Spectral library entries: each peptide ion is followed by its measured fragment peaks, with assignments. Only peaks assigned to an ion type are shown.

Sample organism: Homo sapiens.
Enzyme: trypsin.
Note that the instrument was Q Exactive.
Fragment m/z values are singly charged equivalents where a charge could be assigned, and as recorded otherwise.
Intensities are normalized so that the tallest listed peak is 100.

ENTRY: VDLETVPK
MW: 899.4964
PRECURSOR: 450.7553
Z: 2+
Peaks
102.06 [4] <imm(E)>
129.10 [42] <y1-H2O+>
130.09 [13] <y1-NH3+>
147.11 [25] <y1+>
187.11 [33] <a2+>
215.10 [23] <b2+>
226.16 [18] <y2-H2O+>
244.17 [100] <y2+>
326.17 [11] <LET-H2O internal>
343.24 [7] <y3+>
344.18 [8] <LET internal>
444.28 [11] <y4+>
459.21 [5] <DLET internal>
540.27 [9] <b5-H2O+>
573.32 [10] <y5+>
686.41 [19] <y6+>
801.43 [18] <y7+>
Estimated confidence: 99%

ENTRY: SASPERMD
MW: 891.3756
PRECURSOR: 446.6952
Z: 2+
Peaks
102.06 [3] <imm(E)>
104.05 [3] <imm(M)>
112.09 [3] <imm(R-NH3)>
131.08 [49] <a2+>
134.05 [3] <y1+>
157.10 [7] <SP-CO internal>
159.08 [39] <b2+>
185.09 [4] <SP internal>
246.11 [6] <b3+>
314.13 [6] <SPE internal>
383.20 [4] <PER internal>
421.19 [8] <y3+>
470.24 [3] <SPER internal>
550.23 [15] <y4+>
647.28 [100] <y5+>
716.30 [4] <y6-H2O+>
734.31 [30] <y6+>
Estimated confidence: 98%